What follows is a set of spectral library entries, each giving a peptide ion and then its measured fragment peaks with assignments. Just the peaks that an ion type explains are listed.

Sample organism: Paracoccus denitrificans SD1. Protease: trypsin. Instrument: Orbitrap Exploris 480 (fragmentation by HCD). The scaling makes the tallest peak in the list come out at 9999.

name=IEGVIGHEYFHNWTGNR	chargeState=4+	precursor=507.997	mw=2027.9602
n | mz | Abundance | ion
1 | 159.091 | 1477 | immonium W
2 | 175.119 | 4324 | y1
3 | 215.139 | 9999 | a2
4 | 243.134 | 4103 | b2
5 | 286.140 | 2624 | internal EGV
6 | 300.154 | 1016 | b3
7 | 308.170 | 953 | internal IGH
8 | 324.131 | 2661 | internal GHE
9 | 346.183 | 2726 | y3
10 | 437.214 | 919 | internal IGHE
11 | 442.709 | 3053 | y7++
12 | 447.230 | 7083 | y4
13 | 487.550 | 1871 | y11+++
14 | 544.254 | 3116 | y13+++
15 | 596.284 | 3732 | y15+++
16 | 597.779 | 504 | y9++
17 | 633.305 | 9796 | y5
18 | 639.299 | 1354 | y16+++
19 | 639.633 | 2227 | y16+++ isotope
20 | 653.291 | 951 | y10-H2O++
21 | 653.791 | 1309 | y10-H2O++ isotope
22 | 662.299 | 2433 | y10++
23 | 730.327 | 1507 | y6-NH3
24 | 730.824 | 4058 | y11++
25 | 747.352 | 9285 | y6
26 | 750.338 | 907 | y12-H2O++
27 | 750.828 | 1512 | y12-NH3++
28 | 759.332 | 7149 | y12++
29 | 807.361 | 1021 | y13-NH3++
30 | 815.877 | 4558 | y13++
31 | 884.410 | 4702 | y7
32 | 1031.483 | 2197 | y8
33 | 1032.487 | 2279 | y8 isotope
34 | 1194.551 | 2078 | y9
35 | 1323.589 | 1495 | y10
//
Certainty: 99%

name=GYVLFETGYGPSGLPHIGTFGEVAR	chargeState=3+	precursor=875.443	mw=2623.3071
n | mz | Abundance | ion
1 | 185.165 | 455 | internal VL-CO
2 | 193.097 | 2514 | a2
3 | 213.159 | 345 | internal VL
4 | 221.092 | 4467 | b2
5 | 233.164 | 726 | internal LF-CO
6 | 235.119 | 771 | internal PH
7 | 242.113 | 280 | internal GPS
8 | 246.156 | 243 | y2
9 | 249.123 | 250 | internal TF
10 | 261.159 | 626 | internal LF
11 | 277.119 | 649 | internal FE
12 | 320.160 | 7040 | b3
13 | 345.223 | 483 | y3
14 | 355.199 | 290 | internal PSGL
15 | 360.156 | 372 | internal FET-H2O
16 | 378.166 | 253 | internal FET
17 | 390.202 | 262 | y7++
18 | 405.253 | 387 | a4
19 | 433.244 | 1290 | b4
20 | 531.289 | 431 | y5
21 | 543.787 | 345 | y10++
22 | 552.318 | 559 | a5
23 | 580.316 | 325 | b5
24 | 592.315 | 2223 | y11++
25 | 677.368 | 319 | y13++
26 | 678.358 | 573 | y6
27 | 681.363 | 320 | a6
28 | 709.358 | 242 | b6
29 | 760.409 | 237 | y15-H2O++
30 | 769.409 | 1981 | y15++
31 | 779.405 | 435 | y7
32 | 788.919 | 315 | y16-H2O++
33 | 797.920 | 4392 | y16++
34 | 810.399 | 227 | b7
35 | 836.426 | 4091 | y8
36 | 867.419 | 261 | b8
37 | 879.454 | 1647 | y17++
38 | 907.962 | 3088 | y18++
39 | 949.506 | 1882 | y9
40 | 958.486 | 3532 | y19++
41 | 1014.007 | 669 | y20-H2O++
42 | 1014.504 | 1222 | y20-H2O++ isotope
43 | 1023.008 | 2450 | y20++
44 | 1086.570 | 743 | y10
45 | 1088.036 | 528 | y21-NH3++
46 | 1096.541 | 3266 | y21++
47 | 1153.084 | 1122 | y22++
48 | 1166.600 | 283 | y11-NH3
49 | 1183.622 | 9999 | y11
50 | 1296.707 | 345 | y12
51 | 1353.724 | 597 | y13
52 | 1440.764 | 205 | y14
53 | 1537.815 | 700 | y15
54 | 1594.830 | 837 | y16
//
Certainty: 99%

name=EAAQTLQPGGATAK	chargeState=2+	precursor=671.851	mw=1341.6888
n | mz | Abundance | ion
1 | 101.071 | 1000 | immonium Q
2 | 102.055 | 255 | a1
3 | 129.102 | 355 | y1-H2O
4 | 147.113 | 488 | y1
5 | 173.092 | 562 | a2
6 | 183.076 | 455 | b2-H2O
7 | 200.103 | 1706 | internal AQ
8 | 201.087 | 1402 | b2
9 | 212.102 | 262 | internal PGG
10 | 215.138 | 263 | internal TL
11 | 226.118 | 887 | internal QP
12 | 254.114 | 468 | b3-H2O
13 | 271.140 | 983 | internal AAQ
14 | 272.123 | 565 | b3
15 | 283.141 | 821 | internal QPG
16 | 319.198 | 417 | y3
17 | 343.197 | 259 | internal QTL
18 | 382.173 | 367 | b4-H2O
19 | 400.179 | 375 | b4
20 | 483.220 | 1120 | b5-H2O
21 | 501.230 | 466 | b5
22 | 504.273 | 246 | y6
23 | 527.289 | 428 | y11-H2O++
24 | 583.322 | 387 | y7-H2O
25 | 596.310 | 330 | b6-H2O
26 | 601.330 | 9999 | y7
27 | 711.371 | 427 | y8-H2O
28 | 712.367 | 2201 | y8-NH3
29 | 729.386 | 1015 | y8
30 | 842.479 | 1784 | y9
31 | 925.498 | 336 | y10-H2O
32 | 926.477 | 283 | y10-NH3
33 | 943.521 | 3354 | y10
34 | 1054.536 | 397 | y11-NH3
35 | 1071.572 | 402 | y11
//
Certainty: 99%

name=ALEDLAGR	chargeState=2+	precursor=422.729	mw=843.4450
n | mz | Abundance | ion
1 | 84.045 | 208 | immonium E-H2O
2 | 86.097 | 6874 | immonium L/I
3 | 102.055 | 479 | immonium E
4 | 157.134 | 9999 | a2
5 | 158.092 | 238 | y1-NH3
6 | 175.119 | 767 | y1
7 | 185.128 | 3623 | b2
8 | 215.139 | 466 | internal LE-CO
9 | 229.119 | 103 | internal DL
10 | 232.141 | 840 | y2
11 | 243.133 | 396 | internal LE
12 | 245.077 | 202 | internal ED
13 | 286.150 | 201 | y3-NH3
14 | 303.177 | 1509 | y3
15 | 314.172 | 104 | b3
16 | 340.150 | 297 | internal LED-H2O
17 | 358.161 | 306 | internal LED
18 | 413.726 | 210 | prec-H2O++
19 | 416.261 | 2098 | y4
20 | 429.196 | 178 | b4
21 | 531.289 | 2878 | y5
22 | 642.320 | 679 | y6-H2O
23 | 660.331 | 5571 | y6
24 | 773.418 | 240 | y7
//
Certainty: 99%